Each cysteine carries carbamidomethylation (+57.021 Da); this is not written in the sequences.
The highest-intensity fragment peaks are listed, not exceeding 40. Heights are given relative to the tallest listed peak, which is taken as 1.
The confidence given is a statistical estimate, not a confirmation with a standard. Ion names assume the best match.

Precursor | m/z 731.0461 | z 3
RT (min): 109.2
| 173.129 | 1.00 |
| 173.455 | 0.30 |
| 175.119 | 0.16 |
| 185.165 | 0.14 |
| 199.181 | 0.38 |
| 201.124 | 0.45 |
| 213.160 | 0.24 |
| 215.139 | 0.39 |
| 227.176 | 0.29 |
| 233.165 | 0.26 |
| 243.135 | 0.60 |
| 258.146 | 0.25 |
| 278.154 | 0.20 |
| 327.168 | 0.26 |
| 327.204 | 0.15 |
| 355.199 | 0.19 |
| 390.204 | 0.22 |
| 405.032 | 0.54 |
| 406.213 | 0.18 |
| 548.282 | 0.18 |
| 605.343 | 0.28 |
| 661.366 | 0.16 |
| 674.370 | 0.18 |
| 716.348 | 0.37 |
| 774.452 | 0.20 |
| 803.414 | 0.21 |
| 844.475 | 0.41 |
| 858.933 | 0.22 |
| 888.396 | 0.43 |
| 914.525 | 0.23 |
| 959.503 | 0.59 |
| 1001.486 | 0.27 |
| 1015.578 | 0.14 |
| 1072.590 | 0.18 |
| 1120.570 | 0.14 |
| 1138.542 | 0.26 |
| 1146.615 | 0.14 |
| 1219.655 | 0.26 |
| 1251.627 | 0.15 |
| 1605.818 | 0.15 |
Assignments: 278.154 y2 +MK; 406.213 y4 +GA; 716.348 y6 +YF; 888.396 y8 +GN[+0.9840]; 1001.486 y9 +I; 1138.542 y10 +H; 1251.627 y11 +L; 1605.818 y15; 803.414 y15^2; 201.124 b2 +SL; 858.933 y16-NH3^2; 327.168 b4-H2O; 173.129 a2; 258.146 internal LSG; 355.199 internal PSGI; 605.343 internal PSGILH
Putative peptide: SLSGIQPSGILHIGN[+0.9840]YFGAMK
Estimated confidence: highly likely
Close rivals: nothing close
Cleavages seen: 9 of 20
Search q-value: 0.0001
Organism: Fusobacterium nucleatum
Precursor neutral mass: 2190.116 Da

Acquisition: This one is from Fusobacterium nucleatum subsp. nucleatum ATCC 23726. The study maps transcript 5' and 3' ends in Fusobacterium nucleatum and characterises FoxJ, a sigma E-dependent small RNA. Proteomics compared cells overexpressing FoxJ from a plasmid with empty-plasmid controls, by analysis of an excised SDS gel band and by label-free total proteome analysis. Recorded for this sample: strain: ATCC 23726; material: cells; genome: NZ_CP028109.1. Proteolysis: trypsin. Data were collected with HCD fragmentation on Orbitrap Fusion.